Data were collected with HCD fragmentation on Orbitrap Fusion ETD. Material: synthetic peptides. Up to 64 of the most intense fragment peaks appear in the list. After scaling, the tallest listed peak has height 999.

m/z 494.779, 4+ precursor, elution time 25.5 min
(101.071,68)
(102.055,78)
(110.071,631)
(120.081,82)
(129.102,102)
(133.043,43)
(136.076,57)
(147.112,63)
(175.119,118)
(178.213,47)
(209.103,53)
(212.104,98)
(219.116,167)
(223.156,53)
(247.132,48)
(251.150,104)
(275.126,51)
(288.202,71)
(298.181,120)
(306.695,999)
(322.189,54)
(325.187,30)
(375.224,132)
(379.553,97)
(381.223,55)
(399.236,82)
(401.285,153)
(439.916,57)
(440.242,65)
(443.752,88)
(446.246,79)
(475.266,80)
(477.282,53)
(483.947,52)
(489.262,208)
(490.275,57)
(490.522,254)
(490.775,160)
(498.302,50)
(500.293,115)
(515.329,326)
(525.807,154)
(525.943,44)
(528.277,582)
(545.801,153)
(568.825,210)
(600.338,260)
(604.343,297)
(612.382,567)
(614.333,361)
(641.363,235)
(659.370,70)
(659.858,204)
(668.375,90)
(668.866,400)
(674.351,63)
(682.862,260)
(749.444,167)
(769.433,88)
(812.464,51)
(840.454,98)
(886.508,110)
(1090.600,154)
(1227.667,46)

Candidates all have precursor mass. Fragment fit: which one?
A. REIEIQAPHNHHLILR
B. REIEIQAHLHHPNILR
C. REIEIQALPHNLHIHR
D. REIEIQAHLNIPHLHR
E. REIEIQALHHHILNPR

B, namely REIEIQAHLHHPNILR.

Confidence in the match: 0.99
Peak labels: 101.071 -> immonium Q; 102.055 -> immonium E; 110.071 -> immonium H; 175.119 -> y1; 209.103 -> AH internal; 212.104 -> PN internal; 223.156 -> HL-CO internal; 247.132 -> HH-CO internal; 251.150 -> HL internal; 275.126 -> HH internal; 288.202 -> y2; 298.181 -> y5-NH3²⁺; 306.695 -> y5²⁺; 322.189 -> AHL internal; 325.187 -> PNI internal; 375.224 -> y6²⁺; 379.553 -> y9³⁺; 381.223 -> b3-H2O; 399.236 -> b3; 401.285 -> y3; 443.752 -> y7²⁺; 489.262 -> b8²⁺; 490.275 -> precursor-H2O⁴⁺; 490.522 -> precursor-NH3⁴⁺; 490.775 -> precursor-NH3⁴⁺+i; 498.302 -> y4-NH3; 500.293 -> y8²⁺; 515.329 -> y4; 525.943 -> b13³⁺; 528.277 -> b4; 545.801 -> b9²⁺; 568.825 -> y9²⁺; 604.343 -> y10²⁺; 612.382 -> y5; 614.333 -> b10²⁺; 641.363 -> b5; 659.370 -> precursor³⁺; 659.858 -> y11-NH3²⁺; 668.375 -> y11²⁺; 674.351 -> b11-NH3²⁺; 682.862 -> b11²⁺; 749.444 -> y6; 812.464 -> a7; 840.454 -> b7; 886.508 -> y7; 1090.600 -> b9; 1227.667 -> b10